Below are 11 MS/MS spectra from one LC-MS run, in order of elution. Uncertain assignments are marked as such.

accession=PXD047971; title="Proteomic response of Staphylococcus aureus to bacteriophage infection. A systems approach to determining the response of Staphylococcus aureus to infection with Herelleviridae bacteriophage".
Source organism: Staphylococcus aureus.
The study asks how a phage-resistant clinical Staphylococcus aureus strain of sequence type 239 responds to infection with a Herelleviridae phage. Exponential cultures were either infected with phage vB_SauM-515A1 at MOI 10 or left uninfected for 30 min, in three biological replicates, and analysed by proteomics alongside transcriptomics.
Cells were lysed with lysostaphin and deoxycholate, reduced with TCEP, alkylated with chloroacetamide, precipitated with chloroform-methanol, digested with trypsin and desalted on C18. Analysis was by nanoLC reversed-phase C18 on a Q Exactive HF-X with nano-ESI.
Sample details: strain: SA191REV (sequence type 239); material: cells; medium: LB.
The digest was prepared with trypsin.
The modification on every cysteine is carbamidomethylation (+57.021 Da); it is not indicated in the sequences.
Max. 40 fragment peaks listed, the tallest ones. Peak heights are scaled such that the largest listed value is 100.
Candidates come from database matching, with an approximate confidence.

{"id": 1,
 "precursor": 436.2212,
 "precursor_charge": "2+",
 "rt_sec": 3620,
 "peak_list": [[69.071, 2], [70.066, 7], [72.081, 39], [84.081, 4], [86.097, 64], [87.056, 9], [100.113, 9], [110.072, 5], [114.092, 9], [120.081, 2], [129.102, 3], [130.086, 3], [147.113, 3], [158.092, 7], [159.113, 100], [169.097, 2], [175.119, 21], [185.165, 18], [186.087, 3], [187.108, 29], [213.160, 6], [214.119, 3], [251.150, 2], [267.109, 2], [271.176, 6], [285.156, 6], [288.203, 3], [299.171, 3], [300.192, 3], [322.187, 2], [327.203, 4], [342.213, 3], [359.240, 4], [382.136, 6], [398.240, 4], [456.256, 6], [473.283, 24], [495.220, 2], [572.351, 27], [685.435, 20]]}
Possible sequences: unassigned

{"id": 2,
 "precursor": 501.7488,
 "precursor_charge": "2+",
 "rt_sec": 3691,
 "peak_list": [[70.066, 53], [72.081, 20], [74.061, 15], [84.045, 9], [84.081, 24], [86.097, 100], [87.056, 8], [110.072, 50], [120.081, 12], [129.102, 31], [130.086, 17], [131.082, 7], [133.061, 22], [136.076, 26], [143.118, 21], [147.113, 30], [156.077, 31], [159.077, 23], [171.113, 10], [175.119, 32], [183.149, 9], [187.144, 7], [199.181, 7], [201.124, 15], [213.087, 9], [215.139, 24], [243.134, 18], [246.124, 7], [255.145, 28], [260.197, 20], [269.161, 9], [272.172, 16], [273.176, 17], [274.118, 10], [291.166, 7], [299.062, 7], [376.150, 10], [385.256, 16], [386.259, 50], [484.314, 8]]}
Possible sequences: unknown

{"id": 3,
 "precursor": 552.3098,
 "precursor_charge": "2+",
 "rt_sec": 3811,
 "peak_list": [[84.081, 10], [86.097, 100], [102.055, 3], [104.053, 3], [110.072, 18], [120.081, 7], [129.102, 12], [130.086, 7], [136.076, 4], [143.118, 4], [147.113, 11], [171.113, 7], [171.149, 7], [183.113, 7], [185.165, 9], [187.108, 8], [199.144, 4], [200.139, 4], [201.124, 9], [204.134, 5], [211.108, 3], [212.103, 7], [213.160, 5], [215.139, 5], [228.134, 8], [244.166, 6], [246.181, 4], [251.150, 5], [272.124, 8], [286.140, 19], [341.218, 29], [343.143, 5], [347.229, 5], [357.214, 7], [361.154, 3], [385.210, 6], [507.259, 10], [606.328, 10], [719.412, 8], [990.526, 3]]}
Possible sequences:
1. IGDVIVCTVK [near certain]
PTMs: only the fixed ones
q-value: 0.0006
Protein: Large ribosomal subunit protein uL14 (rplN, Q99S31)
Annotated peaks: imm. L/I (86.097); b3 (286.140); y1-H2O (129.102); y1 (147.113); y4 (507.259); imm. K-NH3 (84.081); y5 (606.328); internal TV (201.124); internal VI-CO (185.165); y6 (719.412); internal GDV (272.124); b2 (171.113); internal TV-H2O (183.113); a4 (357.214); y1-NH3 (130.086); b4 (385.210); internal VCT-H2O (343.143); internal VI (213.160); y3 (347.229); a2 (143.118); y2 (246.181); y9 (990.526); internal VCT (361.154)

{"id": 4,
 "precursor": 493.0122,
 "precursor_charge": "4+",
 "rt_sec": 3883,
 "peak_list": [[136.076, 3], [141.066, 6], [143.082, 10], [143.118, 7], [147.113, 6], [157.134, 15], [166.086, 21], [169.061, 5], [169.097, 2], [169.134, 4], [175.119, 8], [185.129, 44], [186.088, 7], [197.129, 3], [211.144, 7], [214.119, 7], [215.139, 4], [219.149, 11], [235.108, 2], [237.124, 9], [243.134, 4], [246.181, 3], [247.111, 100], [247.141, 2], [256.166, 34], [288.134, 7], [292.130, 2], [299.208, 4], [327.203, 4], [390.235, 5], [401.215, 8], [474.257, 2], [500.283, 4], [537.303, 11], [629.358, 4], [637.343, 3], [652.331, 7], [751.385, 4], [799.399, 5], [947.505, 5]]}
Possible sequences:
1. GLNCHVNLIPVNHVPER picked at isotope +1 [very likely]
PTMs: only the fixed ones
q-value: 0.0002
Protein: Probable dual-specificity RNA methyltransferase RlmN (rlmN, Q99UQ0)
Annotated peaks: y1 (175.119); y3 (401.215); a2 (143.118); y8 (947.505); y4 (500.283); y6 (751.385); y5 (637.343); y8^2 (474.257)

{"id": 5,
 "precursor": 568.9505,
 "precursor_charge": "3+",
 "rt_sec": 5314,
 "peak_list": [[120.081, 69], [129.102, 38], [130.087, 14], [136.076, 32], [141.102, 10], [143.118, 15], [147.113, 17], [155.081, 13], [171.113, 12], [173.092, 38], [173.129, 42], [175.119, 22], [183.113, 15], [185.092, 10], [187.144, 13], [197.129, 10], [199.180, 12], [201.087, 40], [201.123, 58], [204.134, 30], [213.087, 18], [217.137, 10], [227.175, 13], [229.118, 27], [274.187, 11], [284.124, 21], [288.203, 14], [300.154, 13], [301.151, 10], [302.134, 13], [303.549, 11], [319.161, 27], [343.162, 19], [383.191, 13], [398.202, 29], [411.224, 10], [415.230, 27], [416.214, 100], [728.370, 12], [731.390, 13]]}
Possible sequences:
1. AETVEALMETTLPN[+0.9840]GK [very likely]
PTMs: deamidation on N14
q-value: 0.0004
Protein: Elongation factor Ts (tsf, P64054)
Annotated peaks: y4 (416.214); b2 (201.087); a2 (173.092); y1-H2O (129.102); y2 (204.134); y4-H2O (398.202); y3 (319.161); b3-H2O (284.124); y1 (147.113); y1-NH3 (130.087); y7 (731.390); b4-H2O (383.191); internal VEA (300.154); b3 (302.134); y3-H2O (301.151)

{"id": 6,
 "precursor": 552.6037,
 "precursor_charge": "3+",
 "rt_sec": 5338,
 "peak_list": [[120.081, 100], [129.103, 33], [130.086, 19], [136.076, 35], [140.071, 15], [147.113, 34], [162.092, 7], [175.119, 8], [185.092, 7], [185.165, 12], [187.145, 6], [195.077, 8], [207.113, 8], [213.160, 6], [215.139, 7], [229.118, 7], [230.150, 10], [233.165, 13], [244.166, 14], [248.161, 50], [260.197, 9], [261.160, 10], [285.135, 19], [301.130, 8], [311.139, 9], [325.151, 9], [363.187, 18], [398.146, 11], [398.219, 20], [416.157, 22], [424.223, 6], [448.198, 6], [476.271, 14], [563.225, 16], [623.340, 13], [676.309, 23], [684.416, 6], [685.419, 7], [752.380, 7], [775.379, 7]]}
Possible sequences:
1. IFHYDVEEFLDTK [near certain]
PTMs: none
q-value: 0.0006
Annotated peaks: imm. F (120.081); y2 (248.161); imm. Y (136.076); y1 (147.113); y1-H2O (129.103); b5 (676.309); internal HYD (416.157); b3 (398.219); internal FH (285.135); y1-NH3 (130.086); y3 (363.187); internal FHYD (563.225); y4 (476.271); a2 (233.165); y5 (623.340); b2 (261.160); y2-H2O (230.150); internal HY (301.130); y6 (752.380); b6 (775.379); internal VE (229.118); internal FHY (448.198)

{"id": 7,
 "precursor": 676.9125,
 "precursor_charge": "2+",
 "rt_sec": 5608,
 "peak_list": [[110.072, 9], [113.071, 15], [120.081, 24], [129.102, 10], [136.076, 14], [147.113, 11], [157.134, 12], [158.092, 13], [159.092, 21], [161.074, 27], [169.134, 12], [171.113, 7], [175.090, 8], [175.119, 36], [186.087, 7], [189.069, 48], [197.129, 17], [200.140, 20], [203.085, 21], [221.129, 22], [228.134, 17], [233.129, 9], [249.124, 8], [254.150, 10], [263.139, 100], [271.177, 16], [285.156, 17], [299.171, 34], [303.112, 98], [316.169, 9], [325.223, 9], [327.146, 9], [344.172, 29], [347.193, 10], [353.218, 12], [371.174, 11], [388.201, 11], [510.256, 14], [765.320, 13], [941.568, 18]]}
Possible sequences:
1. GAIGIPVGVVETLK [toss-up]
Annotated peaks: b4 (299.171); y9 (941.568); a4 (271.177); y1 (147.113); y1-H2O (129.102)

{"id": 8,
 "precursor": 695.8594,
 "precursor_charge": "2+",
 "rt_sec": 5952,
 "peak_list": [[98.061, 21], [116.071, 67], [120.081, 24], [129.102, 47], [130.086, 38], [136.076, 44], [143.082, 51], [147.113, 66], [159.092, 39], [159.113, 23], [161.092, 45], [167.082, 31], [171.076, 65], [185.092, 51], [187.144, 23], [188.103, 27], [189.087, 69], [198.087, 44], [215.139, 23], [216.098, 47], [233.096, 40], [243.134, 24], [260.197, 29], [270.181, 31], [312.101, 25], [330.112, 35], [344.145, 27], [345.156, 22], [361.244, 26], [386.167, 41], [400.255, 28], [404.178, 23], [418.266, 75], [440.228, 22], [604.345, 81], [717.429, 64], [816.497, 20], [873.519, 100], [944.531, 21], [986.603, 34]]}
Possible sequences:
1. EMSVLELN[+0.9840]DLVK [toss-up]
Annotated peaks: y1 (147.113); y1-H2O (129.102); a2 (233.096); y1-NH3 (130.086); b3-H2O (330.112); y8 (944.531)

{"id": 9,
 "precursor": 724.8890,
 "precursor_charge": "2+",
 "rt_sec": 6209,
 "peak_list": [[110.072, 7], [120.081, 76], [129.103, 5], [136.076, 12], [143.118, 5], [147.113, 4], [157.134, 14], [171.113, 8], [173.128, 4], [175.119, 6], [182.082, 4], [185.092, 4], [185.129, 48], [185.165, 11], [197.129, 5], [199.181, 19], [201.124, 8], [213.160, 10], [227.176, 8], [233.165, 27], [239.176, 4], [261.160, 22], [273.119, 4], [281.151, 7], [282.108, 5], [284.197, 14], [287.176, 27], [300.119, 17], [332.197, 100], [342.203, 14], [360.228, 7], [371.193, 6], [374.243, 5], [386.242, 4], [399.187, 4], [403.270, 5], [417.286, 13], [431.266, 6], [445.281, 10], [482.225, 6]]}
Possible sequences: no reliable match

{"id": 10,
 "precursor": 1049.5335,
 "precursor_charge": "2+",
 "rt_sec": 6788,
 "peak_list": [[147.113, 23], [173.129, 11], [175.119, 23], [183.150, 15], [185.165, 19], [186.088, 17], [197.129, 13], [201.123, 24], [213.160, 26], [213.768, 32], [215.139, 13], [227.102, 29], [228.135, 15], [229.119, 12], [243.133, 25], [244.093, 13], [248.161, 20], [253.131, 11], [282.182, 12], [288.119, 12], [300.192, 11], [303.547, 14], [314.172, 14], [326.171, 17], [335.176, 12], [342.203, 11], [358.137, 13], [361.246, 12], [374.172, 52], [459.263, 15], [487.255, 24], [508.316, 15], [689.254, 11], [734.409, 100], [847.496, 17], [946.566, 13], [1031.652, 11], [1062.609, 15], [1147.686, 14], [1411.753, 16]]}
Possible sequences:
1. ANDQN[+0.9840]YMITVVIPEFITK picked at isotope +1 [likely]
2. ANDQ[+0.9840]NYMITVVIPEFITK picked at isotope +1 [long shot]
Annotated peaks, assuming the first: y6 (734.409); internal PEF (374.172); internal IPEF (487.255); y1 (147.113); y2 (248.161); b2 (186.088); y7 (847.496); y4 (508.316); internal NDQ (358.137); y8 (946.566); internal TVV-H2O (282.182); y3 (361.246); b6-H2O (689.254); internal TVV (300.192)

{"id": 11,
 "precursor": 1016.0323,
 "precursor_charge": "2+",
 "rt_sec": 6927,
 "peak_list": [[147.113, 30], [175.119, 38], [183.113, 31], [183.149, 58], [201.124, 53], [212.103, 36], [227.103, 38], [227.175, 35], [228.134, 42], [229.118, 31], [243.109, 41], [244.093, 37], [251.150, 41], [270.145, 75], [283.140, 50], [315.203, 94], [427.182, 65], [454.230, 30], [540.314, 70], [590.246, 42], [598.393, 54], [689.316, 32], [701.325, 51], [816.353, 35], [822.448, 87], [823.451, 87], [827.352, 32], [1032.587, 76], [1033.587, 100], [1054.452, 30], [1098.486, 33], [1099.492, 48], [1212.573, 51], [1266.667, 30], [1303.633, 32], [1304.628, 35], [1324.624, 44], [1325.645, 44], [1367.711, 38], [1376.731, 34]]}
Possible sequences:
1. LSSLLNVAGFIVDGYNGYK picked at isotope +1 [very likely]
PTMs: none
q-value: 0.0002
Protein: Membrane protein (ACR79_13360, W8U6F6)
Annotated peaks: b3-H2O (270.145); b2 (201.124); y6 (701.325); y12+i (1304.628); y7 (816.353); y12 (1303.633); b2-H2O (183.113); y1 (147.113)